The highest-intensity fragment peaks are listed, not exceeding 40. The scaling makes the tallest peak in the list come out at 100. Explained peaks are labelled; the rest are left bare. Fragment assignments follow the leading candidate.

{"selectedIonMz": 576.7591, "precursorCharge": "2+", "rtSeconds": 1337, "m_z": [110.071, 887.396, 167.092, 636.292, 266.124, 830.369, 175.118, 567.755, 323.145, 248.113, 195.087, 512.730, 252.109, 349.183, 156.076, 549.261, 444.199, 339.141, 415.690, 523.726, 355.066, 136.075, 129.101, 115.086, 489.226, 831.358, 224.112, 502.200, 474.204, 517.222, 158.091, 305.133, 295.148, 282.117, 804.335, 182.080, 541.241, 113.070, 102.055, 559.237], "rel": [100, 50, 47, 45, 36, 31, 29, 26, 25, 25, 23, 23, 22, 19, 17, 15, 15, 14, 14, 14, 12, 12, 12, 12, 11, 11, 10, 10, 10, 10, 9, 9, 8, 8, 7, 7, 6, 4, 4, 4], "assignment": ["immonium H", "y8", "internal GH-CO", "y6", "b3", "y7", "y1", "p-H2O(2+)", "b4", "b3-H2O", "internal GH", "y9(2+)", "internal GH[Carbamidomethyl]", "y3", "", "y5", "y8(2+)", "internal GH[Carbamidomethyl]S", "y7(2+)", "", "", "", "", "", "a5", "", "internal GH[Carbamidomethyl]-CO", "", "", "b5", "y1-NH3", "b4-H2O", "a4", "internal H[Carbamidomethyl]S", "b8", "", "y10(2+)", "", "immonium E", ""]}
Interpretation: AGHGH[Carbamidomethyl]SAESSR
Match probability: 90%
Other candidates: none found
Mods: carbamidomethylation on H5; Elemental formula: C44H69N19O18; Error: -2.7 ppm; Bond coverage: 8 of 10; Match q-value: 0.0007; Protein match: Filaggrin (FLG, P20930); Neutral mass: 1151.504 Da; Residues whose order the peaks leave open: A7-E8

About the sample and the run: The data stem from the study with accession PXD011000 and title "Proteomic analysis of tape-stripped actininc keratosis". The sample was prepared from Homo sapiens. Conditions of this sample: material: tape-stripped skin stratum corneum; clinical group: normal skin. The enzyme used for digestion was trypsin. Note that the data were acquired on Q Exactive with HCD fragmentation.